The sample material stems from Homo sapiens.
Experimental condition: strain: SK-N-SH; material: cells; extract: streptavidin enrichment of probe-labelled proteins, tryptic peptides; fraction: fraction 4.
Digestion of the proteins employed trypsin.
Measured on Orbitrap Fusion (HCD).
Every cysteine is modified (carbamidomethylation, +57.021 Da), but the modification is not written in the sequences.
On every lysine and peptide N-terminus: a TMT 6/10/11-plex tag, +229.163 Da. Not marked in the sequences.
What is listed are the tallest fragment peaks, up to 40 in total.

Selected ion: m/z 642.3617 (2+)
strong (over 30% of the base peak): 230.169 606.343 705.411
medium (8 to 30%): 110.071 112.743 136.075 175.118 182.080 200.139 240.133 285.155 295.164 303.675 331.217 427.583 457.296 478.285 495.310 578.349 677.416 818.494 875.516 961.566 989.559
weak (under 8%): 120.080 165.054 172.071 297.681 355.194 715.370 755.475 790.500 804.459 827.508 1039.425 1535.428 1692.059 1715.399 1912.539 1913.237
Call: TFQVLGNLY
How sure: 99%
PTMs: only the fixed ones
Formula: C58[13C]4H95N12[15N]O16
Calculated monoisotopic mass: 1282.7124 Da
Precursor mass error: -2.8 ppm
Matched intensity: 68%
Bond coverage: 8 of 8
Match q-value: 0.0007
Protein match: Methylcrotonoyl-CoA carboxylase subunit alpha, mitochondrial (MCCC1, Q96RQ3)
Position in protein: 582-590
Measured neutral mass: 1282.709 Da
Order taken from the database: none
Matched peaks:
y(1)+	182.080
y(2)+	295.164
b(1)+	331.217
b(2)+	478.285
b(3)+	606.343
b(4)+	705.411
b(5)+	818.494
b(6)+	875.516
b(7)+	989.559
a(3)+	578.349
a(4)+	677.416
a(5)+	790.500
a(7)+	961.566
internal GN	172.071
internal LGN	285.155
imm(F)	120.080
imm(Y)	136.075
cleaved tag	230.169